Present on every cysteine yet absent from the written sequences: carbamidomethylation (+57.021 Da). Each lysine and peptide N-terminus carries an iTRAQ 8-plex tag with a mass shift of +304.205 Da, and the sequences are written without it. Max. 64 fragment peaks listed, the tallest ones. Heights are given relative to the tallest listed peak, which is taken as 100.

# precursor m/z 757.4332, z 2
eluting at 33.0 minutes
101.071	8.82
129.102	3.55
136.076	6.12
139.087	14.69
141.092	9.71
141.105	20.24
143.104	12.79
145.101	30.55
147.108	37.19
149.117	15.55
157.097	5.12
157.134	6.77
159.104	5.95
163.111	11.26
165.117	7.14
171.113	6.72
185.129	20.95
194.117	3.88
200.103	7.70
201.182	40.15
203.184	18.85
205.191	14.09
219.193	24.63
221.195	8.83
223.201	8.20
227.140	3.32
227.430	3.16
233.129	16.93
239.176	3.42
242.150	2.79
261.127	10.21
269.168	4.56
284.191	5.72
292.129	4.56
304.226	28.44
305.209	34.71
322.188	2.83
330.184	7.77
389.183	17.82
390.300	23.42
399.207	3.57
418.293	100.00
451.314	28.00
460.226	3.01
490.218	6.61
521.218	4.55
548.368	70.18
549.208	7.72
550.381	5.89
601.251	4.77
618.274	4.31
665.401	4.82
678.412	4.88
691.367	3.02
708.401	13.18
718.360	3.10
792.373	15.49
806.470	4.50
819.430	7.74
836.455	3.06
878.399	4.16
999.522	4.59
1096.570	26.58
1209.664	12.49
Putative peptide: LPYQCPK, probability 99%
Mods: only the fixed ones
Chemical formula: C55[13C]14H112N16[15N]2O17S
Theoretical neutral mass: 1512.8584 Da
Error: -4.3 ppm
Backbone bonds with an ion: 6 of 6
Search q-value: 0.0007
Stretches of unproven order: none
Assignments:
| m/z | ion |
|---|---|
| 451.314 | y1+ |
| 548.368 | y2+ |
| 708.401 | y3+ |
| 836.455 | y4+ |
| 999.522 | y5+ |
| 1096.570 | y6+ |
| 418.293 | b1+ |
| 678.412 | b3+ |
| 806.470 | b4+ |
| 691.367 | y3-NH3+ |
| 819.430 | y4-NH3+ |
| 390.300 | a1+ |
| 389.183 | internal PYQ |
| 549.208 | internal PYQC |
| 101.071 | Q immonium |
| 136.076 | Y immonium |
| 305.209 | whole tag |

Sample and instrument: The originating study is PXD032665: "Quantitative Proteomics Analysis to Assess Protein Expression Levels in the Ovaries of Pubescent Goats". This sample is of Capra hircus origin. Recorded for this sample: strain: Anhui white goat; material: ovary; itraq mix: prepubertal and pubertal ovaries. Digestion enzyme: trypsin. The instrument was Q Exactive HF.